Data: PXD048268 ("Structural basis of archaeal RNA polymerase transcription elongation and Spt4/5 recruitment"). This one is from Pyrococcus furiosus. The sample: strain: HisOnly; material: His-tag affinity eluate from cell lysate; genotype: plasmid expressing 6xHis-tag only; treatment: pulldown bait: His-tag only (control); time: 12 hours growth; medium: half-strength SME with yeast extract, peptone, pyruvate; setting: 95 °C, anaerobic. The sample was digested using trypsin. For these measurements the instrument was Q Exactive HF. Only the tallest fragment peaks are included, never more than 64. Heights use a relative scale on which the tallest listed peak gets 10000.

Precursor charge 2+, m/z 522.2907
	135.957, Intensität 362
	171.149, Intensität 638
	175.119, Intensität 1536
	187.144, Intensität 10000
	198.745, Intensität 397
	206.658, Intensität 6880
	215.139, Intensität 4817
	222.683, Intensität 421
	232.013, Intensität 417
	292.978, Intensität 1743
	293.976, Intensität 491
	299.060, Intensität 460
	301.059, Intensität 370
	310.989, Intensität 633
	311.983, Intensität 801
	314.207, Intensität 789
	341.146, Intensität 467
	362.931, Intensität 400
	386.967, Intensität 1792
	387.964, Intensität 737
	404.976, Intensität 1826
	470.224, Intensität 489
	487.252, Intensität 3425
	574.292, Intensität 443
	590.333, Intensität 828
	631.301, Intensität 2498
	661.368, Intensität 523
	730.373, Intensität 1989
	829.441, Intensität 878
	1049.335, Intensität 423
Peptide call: TIVVGSPNEK
ID confidence: very high, 99%
Other possibilities: none
Modified residues: none | Monoisotopic mass: 1042.5659 Da | Matched intensity: 53% | Cleavages seen: 4 of 9 | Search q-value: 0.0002 | Protein's organism: Pyrococcus furiosus | Precursor neutral mass: 1042.567 Da | Order not shown by the fragments: T1-I2, G5-S6, P7-K10
Fragment assignments: 487.252: y4, 631.301: y6, 730.373: y7, 829.441: y8, 215.139: b2, 314.207: b3, 470.224: y4-NH3, 187.144: a2, 341.146: internal PNE